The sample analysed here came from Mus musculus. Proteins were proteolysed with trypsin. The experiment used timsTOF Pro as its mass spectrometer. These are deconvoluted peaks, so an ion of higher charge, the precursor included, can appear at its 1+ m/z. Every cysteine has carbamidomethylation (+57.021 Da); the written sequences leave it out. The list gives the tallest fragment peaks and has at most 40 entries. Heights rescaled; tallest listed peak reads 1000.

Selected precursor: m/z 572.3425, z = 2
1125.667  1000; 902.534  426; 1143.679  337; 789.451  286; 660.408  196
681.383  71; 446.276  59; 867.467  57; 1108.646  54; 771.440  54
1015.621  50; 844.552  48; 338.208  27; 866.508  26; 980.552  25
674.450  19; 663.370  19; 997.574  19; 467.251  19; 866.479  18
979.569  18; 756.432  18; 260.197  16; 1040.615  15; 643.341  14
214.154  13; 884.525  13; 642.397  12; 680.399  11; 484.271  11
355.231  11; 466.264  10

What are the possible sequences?
QLLEK(+86.04)WLK
Match probability: 90%

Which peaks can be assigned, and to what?
* 260.197 = y2
* 446.276 = y3
* 660.408 = y4
* 789.451 = y5
* 902.534 = y6
* 1015.621 = y7
* 355.231 = b3
* 997.574 = b7
* 642.397 = y4-H2O
* 771.440 = y5-H2O
* 884.525 = y6-H2O
* 338.208 = b3-NH3
* 466.264 = b4-H2O
* 467.251 = b4-NH3
* 680.399 = b5-H2O
* 681.383 = b5-NH3
* 866.479 = b6-H2O
* 867.467 = b6-NH3
* 979.569 = b7-H2O
* 980.552 = b7-NH3
* 214.154 = a2
* 1143.679 = p
* 643.341 = int. LEK(+86.04)W